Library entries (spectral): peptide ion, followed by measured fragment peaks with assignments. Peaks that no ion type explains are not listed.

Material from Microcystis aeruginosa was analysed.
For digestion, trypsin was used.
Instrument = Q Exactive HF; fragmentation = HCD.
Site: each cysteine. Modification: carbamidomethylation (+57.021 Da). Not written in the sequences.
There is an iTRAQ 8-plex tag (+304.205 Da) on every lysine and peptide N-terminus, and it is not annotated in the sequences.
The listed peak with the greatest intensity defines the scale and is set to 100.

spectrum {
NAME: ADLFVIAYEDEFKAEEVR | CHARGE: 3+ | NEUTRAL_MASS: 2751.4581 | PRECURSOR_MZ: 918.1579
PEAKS
136.076 = 34 imm. Y;
175.119 = 49 y1;
201.123 = 8 internal DL-CO;
213.160 = 6 internal VI;
229.117 = 7 internal DL;
261.160 = 13 internal LF;
274.188 = 54 y2;
305.209 = 20 intact tag;
376.246 = 59 b1;
403.229 = 17 y3;
463.278 = 14 a2;
491.273 = 100 b2;
576.362 = 26 a3;
591.841 = 6 y7(2+);
603.307 = 23 y5;
604.358 = 56 b3;
656.360 = 18 y8(2+);
723.429 = 16 a4;
751.424 = 79 b4;
850.493 = 66 b5;
963.578 = 22 b6;
1034.599 = 6 b7;
1035.601 = 14 y6;
1182.655 = 12 y7;
1311.696 = 7 y8;
1718.822 = 6 y11
}
Assignment confidence: very strong

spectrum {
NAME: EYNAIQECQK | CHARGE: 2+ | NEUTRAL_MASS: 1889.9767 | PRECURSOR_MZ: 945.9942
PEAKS
101.071 = 9 imm. Q;
133.043 = 7 imm. C(cam);
305.210 = 17 intact tag;
406.259 = 12 a1;
434.253 = 100 b1;
451.316 = 34 y1;
562.352 = 6 y2-NH3;
569.322 = 13 a2;
597.316 = 28 b2;
711.358 = 55 b3;
739.405 = 16 y3;
754.401 = 17 a4;
782.396 = 66 b4;
867.485 = 8 a5;
868.448 = 12 y4;
895.480 = 38 b5;
979.486 = 7 y5-NH3;
996.505 = 12 y5;
1023.537 = 17 b6;
1109.584 = 7 y6;
1152.583 = 11 b7;
1457.718 = 6 y9;
1458.719 = 7 y9 13C
}
Assignment confidence: very strong

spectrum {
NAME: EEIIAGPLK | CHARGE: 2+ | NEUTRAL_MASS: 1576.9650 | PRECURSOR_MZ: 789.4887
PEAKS
226.118 = 6 internal AGP;
305.209 = 29 intact tag;
406.258 = 7 a1;
434.252 = 71 b1;
451.315 = 60 y1;
535.297 = 17 a2;
545.283 = 6 b2-H2O;
563.294 = 100 b2;
648.385 = 22 a3;
661.453 = 25 y3;
676.379 = 80 b3;
718.473 = 33 y4;
860.500 = 29 b5;
902.597 = 14 y6;
917.519 = 26 b6;
1144.716 = 9 y8
}
Assignment confidence: very strong

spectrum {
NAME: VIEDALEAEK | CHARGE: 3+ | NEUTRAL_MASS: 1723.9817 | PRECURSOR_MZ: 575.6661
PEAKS
102.055 = 53 imm. E;
173.092 = 14 internal EA-CO;
183.076 = 8 internal EA-H2O;
201.087 = 8 internal EA;
215.139 = 10 internal IE-CO;
227.066 = 7 internal ED-H2O;
243.134 = 23 internal IE;
245.076 = 14 internal ED;
305.209 = 25 intact tag;
358.161 = 18 internal IED;
376.285 = 12 a1;
404.278 = 100 b1;
451.315 = 66 y1;
517.363 = 39 b2;
562.347 = 15 y2-H2O;
580.358 = 34 y2;
646.405 = 16 b3;
651.395 = 29 y3;
761.431 = 87 b4;
780.438 = 12 y4;
804.475 = 10 a5;
832.468 = 76 b5;
945.551 = 13 b6
}
Assignment confidence: very strong

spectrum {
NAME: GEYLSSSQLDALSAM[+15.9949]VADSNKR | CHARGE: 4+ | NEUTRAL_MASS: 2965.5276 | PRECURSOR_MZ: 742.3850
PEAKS
101.071 = 17 imm. Q;
136.076 = 27 imm. Y;
157.061 = 11 internal SS-H2O;
175.071 = 14 internal SS;
175.119 = 18 y1;
183.113 = 10 internal LS-H2O;
187.071 = 8 internal DA;
198.087 = 8 internal SQ-H2O;
201.123 = 9 internal LS;
216.098 = 23 internal SQ;
229.118 = 11 internal LD;
300.155 = 14 internal LDA;
304.211 = 33 y2(2+);
305.209 = 9 intact tag;
306.111 = 8 internal SAM[+15.9949];
362.230 = 13 b1;
404.749 = 11 y4(2+);
491.273 = 61 b2;
607.415 = 62 y2;
626.341 = 14 a3;
654.336 = 100 b3;
667.868 = 14 y10-CH4SO(2+);
699.867 = 11 y10(2+);
739.426 = 10 a4;
767.420 = 63 b4;
808.492 = 10 y4;
836.441 = 25 b5-H2O;
854.452 = 24 b5;
923.477 = 18 b6-H2O;
941.484 = 12 b6;
994.551 = 9 y6;
1010.506 = 10 b7-H2O;
1028.521 = 7 b7;
1156.573 = 16 b8
}
Assignment confidence: very strong

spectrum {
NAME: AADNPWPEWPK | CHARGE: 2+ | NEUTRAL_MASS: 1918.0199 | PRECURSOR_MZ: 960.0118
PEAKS
159.091 = 27 imm. W;
305.209 = 37 intact tag;
348.251 = 11 a1;
376.246 = 74 b1;
413.181 = 13 internal WPE;
419.289 = 9 a2;
447.284 = 25 b2;
451.315 = 50 y1;
548.368 = 100 y2;
562.310 = 66 b3;
648.356 = 8 a4;
659.327 = 9 b4-NH3;
676.353 = 75 b4;
773.403 = 22 b5;
1185.580 = 11 b8;
1243.676 = 7 y7
}
Assignment confidence: very strong